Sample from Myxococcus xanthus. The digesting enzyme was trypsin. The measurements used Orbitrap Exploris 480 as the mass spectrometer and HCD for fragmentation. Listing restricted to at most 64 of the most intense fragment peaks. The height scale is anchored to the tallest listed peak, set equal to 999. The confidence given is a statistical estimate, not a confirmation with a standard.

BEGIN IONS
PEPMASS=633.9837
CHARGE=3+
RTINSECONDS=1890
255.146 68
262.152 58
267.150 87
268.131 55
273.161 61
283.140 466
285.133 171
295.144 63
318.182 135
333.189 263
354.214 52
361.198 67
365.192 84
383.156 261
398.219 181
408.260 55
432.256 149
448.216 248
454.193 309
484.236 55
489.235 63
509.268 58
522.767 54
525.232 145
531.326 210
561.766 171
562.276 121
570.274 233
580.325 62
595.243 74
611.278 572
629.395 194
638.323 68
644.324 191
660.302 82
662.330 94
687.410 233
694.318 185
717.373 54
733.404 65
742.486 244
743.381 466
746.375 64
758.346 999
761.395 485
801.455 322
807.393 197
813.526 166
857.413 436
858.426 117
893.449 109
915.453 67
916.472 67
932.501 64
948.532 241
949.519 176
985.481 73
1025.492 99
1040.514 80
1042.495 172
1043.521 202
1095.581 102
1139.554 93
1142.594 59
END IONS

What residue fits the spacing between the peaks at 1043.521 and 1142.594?
Delta = 99.073; match: valine (V) (residue mass 99.068).

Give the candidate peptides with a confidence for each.
#1 FHLYTVPGQVFYDASR (confidence 99%)

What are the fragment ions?
262.152	y2
333.189	y3
448.216	y4
611.278	y5
758.346	y6
857.413	y7
985.481	y8
1042.495	y9
1139.554	y10
570.274	y10++
285.133	b2
398.219	b3
662.330	b5
761.395	b6
1043.521	b9
1142.594	b10
484.236	y8-H2O++
561.766	y10-NH3++
644.324	b5-H2O
743.381	b6-H2O
733.404	a6
283.140	internal PGQ
525.232	internal VFYD
Likely also present: GLFFNGVVSAVR/2 at m/z 633.35, with b3 318.182, y4 432.256, y5 531.326, y7 687.410, y8 801.455, y9 948.532